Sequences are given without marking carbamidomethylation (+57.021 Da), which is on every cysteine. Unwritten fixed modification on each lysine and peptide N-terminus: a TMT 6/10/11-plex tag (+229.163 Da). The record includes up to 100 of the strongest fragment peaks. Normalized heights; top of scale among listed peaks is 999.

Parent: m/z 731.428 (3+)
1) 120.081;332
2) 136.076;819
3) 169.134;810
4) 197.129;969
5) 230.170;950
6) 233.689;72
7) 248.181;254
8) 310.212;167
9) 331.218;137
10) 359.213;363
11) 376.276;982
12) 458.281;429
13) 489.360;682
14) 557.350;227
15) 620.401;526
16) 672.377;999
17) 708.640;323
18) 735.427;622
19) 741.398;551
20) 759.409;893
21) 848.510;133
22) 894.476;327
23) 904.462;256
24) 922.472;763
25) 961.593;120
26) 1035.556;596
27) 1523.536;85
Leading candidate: EVVDSYLPVILDMIK
Confidence in the match: 0.99
PTMs: only the fixed ones
Formula: C96[13C]8H172N18[15N]2O28S
Calculated monoisotopic mass: 2191.2580 Da
Matched intensity: 92%
Cleavages seen: 13 of 14
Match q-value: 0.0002
Protein: Prosaposin (Psap, Q61207)
Order taken from the database: P8-V9
Peak identities:
y1: 376.28
y2: 489.36
y3: 620.40
y4: 735.43
y5: 848.51
y6: 961.59
b1: 359.21
b2: 458.28
b3: 557.35
b4: 672.38
b5: 759.41
b6: 922.47
b7: 1035.56
b5-H2O: 741.40
b6-H2O: 904.46
a1: 331.22
a6: 894.48
int PV-CO: 169.13
int PV: 197.13
int LPV: 310.21
Y immonium: 136.08
tag ion: 230.17

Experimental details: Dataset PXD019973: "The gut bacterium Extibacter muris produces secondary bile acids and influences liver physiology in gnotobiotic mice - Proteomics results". Biological source: Mus musculus. Recorded for this sample: material: liver. Cleavage enzyme: trypsin. Spectrometer: Q Exactive HF.